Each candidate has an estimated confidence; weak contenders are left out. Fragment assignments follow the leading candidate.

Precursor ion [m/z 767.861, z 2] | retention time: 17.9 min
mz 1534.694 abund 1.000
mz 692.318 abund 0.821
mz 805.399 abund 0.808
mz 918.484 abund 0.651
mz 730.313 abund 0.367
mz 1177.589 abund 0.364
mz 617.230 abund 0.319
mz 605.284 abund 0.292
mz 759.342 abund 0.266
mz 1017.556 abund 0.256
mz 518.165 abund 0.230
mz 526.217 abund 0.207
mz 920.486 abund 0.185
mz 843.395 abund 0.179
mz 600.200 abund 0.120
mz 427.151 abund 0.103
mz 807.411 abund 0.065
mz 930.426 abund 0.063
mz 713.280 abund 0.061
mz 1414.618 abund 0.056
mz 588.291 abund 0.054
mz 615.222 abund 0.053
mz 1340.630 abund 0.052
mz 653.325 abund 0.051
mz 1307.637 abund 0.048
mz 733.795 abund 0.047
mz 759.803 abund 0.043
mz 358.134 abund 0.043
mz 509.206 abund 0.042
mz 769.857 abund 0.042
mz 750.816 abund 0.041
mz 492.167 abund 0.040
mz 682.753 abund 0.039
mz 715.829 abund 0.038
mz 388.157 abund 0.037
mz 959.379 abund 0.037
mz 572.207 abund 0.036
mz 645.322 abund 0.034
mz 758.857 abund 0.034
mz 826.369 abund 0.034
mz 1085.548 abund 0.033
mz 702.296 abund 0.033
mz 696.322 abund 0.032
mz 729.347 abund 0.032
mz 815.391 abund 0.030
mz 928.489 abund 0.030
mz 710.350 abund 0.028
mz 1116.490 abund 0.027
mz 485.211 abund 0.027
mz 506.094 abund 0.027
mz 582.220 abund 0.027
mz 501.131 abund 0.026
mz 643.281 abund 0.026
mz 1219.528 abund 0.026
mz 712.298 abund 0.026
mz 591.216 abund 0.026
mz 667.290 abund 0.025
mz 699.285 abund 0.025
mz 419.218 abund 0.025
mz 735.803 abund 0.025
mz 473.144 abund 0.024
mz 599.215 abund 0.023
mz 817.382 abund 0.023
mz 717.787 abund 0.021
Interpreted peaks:
- b3, 358.134
- y5, 419.218
- b4-17, 501.131
- b4, 518.165
- b5-18, 599.215
- b5-17, 600.200
- y7, 605.284
- b5, 617.230
- y13^2, 653.325
- y8, 692.318
- y14^2, 710.350
- b6-18, 712.298
- b6-17, 713.280
- b6, 730.313
- parent-18^2, 758.857
- parent-17^2, 759.342
- y9, 805.399
- b7-17, 826.369
- b7, 843.395
- y10, 918.484
- b8, 930.426
- y11, 1017.556
- b10, 1116.490
- y12, 1177.589
Candidates, best first:
* DNQC(+57.02)VIISGESGAGK, 99%
Modifications: carbamidomethylation on C4; Chemical formula: C61H103N19O25S; Monoisotopic mass: 1533.7093 Da; Matched intensity: 65%; Backbone bonds with an ion: 9 of 14; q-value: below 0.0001; Precursor neutral mass: 1533.707 Da; Order taken from the database: G9-E10, S11-K15

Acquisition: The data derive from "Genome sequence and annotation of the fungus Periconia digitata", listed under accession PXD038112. Sample: Periconia digitata. Experimental condition: strain: Y3 (CNCM I-4278); material: mycelium. For digestion, trypsin was used. Mass spectrometer used: timsTOF Pro.